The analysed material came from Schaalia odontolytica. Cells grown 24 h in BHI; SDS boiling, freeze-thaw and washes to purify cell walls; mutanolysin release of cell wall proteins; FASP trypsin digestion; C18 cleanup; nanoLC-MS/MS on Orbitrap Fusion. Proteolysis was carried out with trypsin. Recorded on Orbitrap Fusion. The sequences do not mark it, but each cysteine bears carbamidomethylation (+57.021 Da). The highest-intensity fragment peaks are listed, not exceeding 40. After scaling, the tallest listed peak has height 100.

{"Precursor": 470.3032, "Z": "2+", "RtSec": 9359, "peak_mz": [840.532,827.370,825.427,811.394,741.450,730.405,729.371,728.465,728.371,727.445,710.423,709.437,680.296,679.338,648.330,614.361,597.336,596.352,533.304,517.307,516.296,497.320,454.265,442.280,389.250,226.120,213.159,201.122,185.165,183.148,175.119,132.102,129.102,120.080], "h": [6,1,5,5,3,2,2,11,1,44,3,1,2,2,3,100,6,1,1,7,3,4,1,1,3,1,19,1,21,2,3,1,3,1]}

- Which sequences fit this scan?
  * VILPQTLR (99%)

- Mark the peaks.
  175.119 -> y_1 | 185.165 -> a_2 | 213.159 -> b_2 | 226.120 -> int. PQ | 389.250 -> y_3 | 517.307 -> y_4 | 596.352 -> y_5-H2O | 597.336 -> y_5-NH3 | 614.361 -> y_5 | 709.437 -> y_6-H2O | 710.423 -> y_6-NH3 | 727.445 -> y_6 | 840.532 -> y_7

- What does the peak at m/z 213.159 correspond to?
  Identity of m/z 213.159: b_2 - the first 2 residues (VI), charge 1+.

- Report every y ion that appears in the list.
  y1, y3, y4, y5, y6 and y7.

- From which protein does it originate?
  Amino acid ABC transporter permease (APY09_03265, A0A0V8RZA0), residues 140 to 147; the same sequence is also encoded elsewhere (other genes: 3).